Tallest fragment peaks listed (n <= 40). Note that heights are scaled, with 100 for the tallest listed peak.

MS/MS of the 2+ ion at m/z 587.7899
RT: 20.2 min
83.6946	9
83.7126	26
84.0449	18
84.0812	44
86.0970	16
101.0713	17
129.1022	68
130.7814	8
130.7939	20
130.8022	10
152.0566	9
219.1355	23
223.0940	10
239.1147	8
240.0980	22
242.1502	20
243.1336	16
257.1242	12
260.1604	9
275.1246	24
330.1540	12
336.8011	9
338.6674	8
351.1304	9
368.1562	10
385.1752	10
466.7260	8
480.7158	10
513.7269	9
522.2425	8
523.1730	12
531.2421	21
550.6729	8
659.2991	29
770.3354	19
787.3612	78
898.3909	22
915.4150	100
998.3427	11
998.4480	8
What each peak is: y2 (260.1604), b2 (275.1246), b4 (531.2421), b5 (659.2991), b5²⁺ (330.1540), b6 (787.3612), b7 (915.4150), b8²⁺ (522.2425), y2-H2O (242.1502), y2-NH3 (243.1336), b3-H2O (385.1752), b6-NH3 (770.3354), b7-NH3 (898.3909), b8-NH3²⁺ (513.7269), internal QQ (257.1242), imm Q-NH3 (84.0449), imm L/I (86.0970), imm Q (101.0713)
Candidate: HHQQQQQQI (very strong, 99%)
PTMs: none | Calculated monoisotopic mass: 1173.5639 Da | Backbone bonds with an ion: 6 of 8 | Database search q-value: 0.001 | Protein: CXXC-type zinc finger protein 1 (CXXC1, Q9P0U4) | Organism: Homo sapiens | Observed mass: 1173.565 Da

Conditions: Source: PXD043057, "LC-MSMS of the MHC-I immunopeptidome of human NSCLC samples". Organism(s): Homo sapiens. Recorded for this sample: material: lung tumor tissue; clinical group: non-small cell lung carcinoma; extract: MHC class I immunoprecipitation (W6/32), eluted peptides. The samples were not digested with a protease. The instrument in this experiment was orbitrap.